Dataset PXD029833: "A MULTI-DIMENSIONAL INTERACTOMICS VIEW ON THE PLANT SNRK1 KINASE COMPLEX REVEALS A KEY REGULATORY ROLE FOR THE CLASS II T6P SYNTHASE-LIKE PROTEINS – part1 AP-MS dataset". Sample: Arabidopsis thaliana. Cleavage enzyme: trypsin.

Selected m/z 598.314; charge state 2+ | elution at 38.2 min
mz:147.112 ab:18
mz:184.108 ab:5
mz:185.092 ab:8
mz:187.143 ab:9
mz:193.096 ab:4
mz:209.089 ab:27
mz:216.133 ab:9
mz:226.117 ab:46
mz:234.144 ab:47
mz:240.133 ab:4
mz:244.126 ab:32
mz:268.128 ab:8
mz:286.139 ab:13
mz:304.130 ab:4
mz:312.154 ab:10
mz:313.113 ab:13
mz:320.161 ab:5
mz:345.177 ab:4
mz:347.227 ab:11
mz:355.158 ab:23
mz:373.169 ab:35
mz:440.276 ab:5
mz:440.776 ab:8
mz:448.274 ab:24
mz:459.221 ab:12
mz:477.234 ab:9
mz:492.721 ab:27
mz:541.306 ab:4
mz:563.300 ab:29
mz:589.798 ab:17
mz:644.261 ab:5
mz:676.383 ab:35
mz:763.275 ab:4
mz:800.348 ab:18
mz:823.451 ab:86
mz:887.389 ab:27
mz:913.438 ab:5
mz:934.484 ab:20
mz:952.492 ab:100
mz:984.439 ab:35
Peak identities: 147.112 = y1 | 216.133 = a2 | 226.117 = b2-H2O | 234.144 = y2 | 244.126 = b2 | 345.177 = a3 | 347.227 = y3 | 355.158 = b3-H2O | 373.169 = b3 | 448.274 = y4 | 477.234 = int FLDT | 563.300 = y5 | 589.798 = p-NH3++ | 676.383 = y6 | 823.451 = y7 | 934.484 = y8-H2O | 952.492 = y8
Match: DKEFLDTISK
Assignment confidence: near certain
Mods: none | Chemical formula: C53H86N12O19 | Intensity explained: 68% | Bonds covered: 8 of 9 | Precursor neutral mass: 1194.613 Da | Residues whose order the peaks leave open: D1-K2